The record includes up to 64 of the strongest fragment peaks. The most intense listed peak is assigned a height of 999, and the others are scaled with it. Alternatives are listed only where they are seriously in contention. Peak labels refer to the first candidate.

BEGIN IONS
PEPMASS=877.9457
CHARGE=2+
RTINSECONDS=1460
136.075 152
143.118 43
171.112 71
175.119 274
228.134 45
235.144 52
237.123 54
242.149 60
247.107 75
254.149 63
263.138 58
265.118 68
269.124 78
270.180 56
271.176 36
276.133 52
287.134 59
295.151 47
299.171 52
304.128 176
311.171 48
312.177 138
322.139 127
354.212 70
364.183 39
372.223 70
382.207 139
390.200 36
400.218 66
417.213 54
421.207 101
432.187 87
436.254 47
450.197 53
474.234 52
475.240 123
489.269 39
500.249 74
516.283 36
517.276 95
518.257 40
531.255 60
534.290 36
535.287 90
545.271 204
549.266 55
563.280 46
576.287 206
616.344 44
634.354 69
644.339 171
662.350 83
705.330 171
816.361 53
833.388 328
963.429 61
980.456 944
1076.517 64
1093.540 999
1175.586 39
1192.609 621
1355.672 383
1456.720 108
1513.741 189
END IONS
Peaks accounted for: y1 175.12, y2 312.18, y3 475.24, y4 576.29, y5 705.33, y6 833.39, y7 980.46, y8 1093.54, y9 1192.61, y10 1355.67, y11 1456.72, y12 1513.74, b3 242.15, b4 299.17, b5 400.22, b6 563.28, b7 662.35, y2-NH3 295.15, y6-NH3 816.36, y7-NH3 963.43, y8-NH3 1076.52, y9-NH3 1175.59, b5-H2O 382.21, b6-H2O 545.27, b7-H2O 644.34, a4 271.18, a5 372.22, a6 535.29, a7 634.35, int GI-CO 143.12, int GI 171.11, int GIG 228.13, int YV-CO 235.14, int TY-CO 237.12, int TY-H2O 247.11, int YV 263.14, int TY 265.12, int FQ 276.13, int GTY-H2O 304.13, int GTY 322.14, int TYV 364.18, int GTYV 421.21, int IFQE 518.26, immonium Y 136.08
Interpretation: AGIGTYVIFQETYHR - 99%
PTMs: none; Monoisotopic mass: 1753.8788 Da; Mass error: -1.1 ppm; Explained intensity: 86%; Bonds covered: 12 of 14; From protein: Biotin and thiamin synthesis associated (Cthe_0654, A3DD60); Location: 180-194; Neutral mass: 1753.877 Da; Residues whose order the peaks leave open: A1-I3

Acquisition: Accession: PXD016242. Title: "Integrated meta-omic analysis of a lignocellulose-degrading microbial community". Conditions of this sample: organism: SEM1b microbial consortium (Ruminiclostridium thermocellum, Coprothermobacter proteolyticus, Methanothermobacter thermautotrophicus and others); material: cells from culture; medium: spruce cellulose medium; time: 18 h. Digestion of the proteins employed trypsin. Instrument used: Q Exactive. Fragmentation used: HCD.